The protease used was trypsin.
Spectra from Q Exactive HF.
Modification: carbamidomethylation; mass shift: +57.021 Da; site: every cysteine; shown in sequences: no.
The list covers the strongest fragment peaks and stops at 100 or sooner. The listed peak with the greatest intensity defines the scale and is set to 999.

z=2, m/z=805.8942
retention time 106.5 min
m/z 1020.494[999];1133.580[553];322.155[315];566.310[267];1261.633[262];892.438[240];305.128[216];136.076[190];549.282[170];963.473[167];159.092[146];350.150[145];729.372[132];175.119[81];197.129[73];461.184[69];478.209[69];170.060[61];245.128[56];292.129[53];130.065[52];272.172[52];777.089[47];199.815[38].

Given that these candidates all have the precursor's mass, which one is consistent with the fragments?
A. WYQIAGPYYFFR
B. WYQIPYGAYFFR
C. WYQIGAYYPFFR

C, WYQIGAYYPFFR.

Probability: 99%
Fragment matches:
175.119  y1
566.310  y4
729.372  y5
892.438  y6
963.473  y7
1020.494  y8
1133.580  y9
1261.633  y10
350.150  b2
478.209  b3
549.282  y4-17
461.184  b3-17
322.155  a2
245.128  internal PF
292.129  internal YQ
136.076  immonium Y
159.092  immonium W